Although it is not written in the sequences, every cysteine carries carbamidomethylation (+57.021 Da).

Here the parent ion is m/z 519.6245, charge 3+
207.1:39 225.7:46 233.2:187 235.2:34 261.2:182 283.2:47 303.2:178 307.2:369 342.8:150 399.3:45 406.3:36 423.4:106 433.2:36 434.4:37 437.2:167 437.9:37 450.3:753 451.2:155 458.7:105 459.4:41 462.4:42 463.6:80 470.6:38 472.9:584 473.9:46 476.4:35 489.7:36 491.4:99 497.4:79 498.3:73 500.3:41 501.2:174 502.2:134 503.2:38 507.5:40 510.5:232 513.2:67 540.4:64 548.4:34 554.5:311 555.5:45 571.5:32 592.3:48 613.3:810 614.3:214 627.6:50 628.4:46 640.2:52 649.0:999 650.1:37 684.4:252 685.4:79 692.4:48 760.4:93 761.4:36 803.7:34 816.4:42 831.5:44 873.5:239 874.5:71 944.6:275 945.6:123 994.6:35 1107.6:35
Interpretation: FLLKEELAYFQR
Certainty: confident, 99%
PTMs: none
Calculated monoisotopic mass: 1555.8399 Da
Share of listed intensity explained: 72%
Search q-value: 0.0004
Precursor neutral mass: 1555.852 Da
Termini: one end was not made by the enzyme
Peak assignments:
207.1 39 unassigned
225.7 46 y3²⁺
233.2 187 a2
235.2 34 unassigned
261.2 182 b2
283.2 47 unassigned
303.2 178 y2
307.2 369 y4²⁺
342.8 150 y5²⁺
399.3 45 y6²⁺
406.3 36 unassigned
423.4 106 unassigned
433.2 36 unassigned
434.4 37 unassigned
437.2 167 b7²⁺
437.9 37 unassigned
450.3 753 y3
451.2 155 y3 13C
458.7 105 unassigned
459.4 41 unassigned
462.4 42 unassigned
463.6 80 y7²⁺ or b8-H2O²⁺
470.6 38 unassigned
472.9 584 b8²⁺
473.9 46 unassigned
476.4 35 unassigned
489.7 36 unassigned
491.4 99 unassigned
497.4 79 unassigned
498.3 73 unassigned
500.3 41 unassigned
501.2 174 unassigned
502.2 134 unassigned
503.2 38 unassigned
507.5 40 unassigned
510.5 232 unassigned
513.2 67 unassigned
540.4 64 unassigned
548.4 34 unassigned
554.5 311 b9²⁺
555.5 45 unassigned
571.5 32 unassigned
592.3 48 y9²⁺
613.3 810 y4
614.3 214 unassigned
627.6 50 unassigned
628.4 46 unassigned
640.2 52 unassigned
649.0 999 y10²⁺
650.1 37 unassigned
684.4 252 y5
685.4 79 y5 13C
692.4 48 unassigned
760.4 93 b6
761.4 36 b6 13C
803.7 34 unassigned
816.4 42 unassigned
831.5 44 unassigned
873.5 239 b7
874.5 71 b7 13C
944.6 275 b8
945.6 123 b8 13C
994.6 35 unassigned
1107.6 35 b9

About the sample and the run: Sample conditions: run type: standard; material: synthetic tryptic peptide pool. Fragmentation by CID; spectra measured on Orbitrap Fusion ETD. Fragments were measured at unit resolution, so match them within 0.5 m/z. The sample consists of synthetic peptides.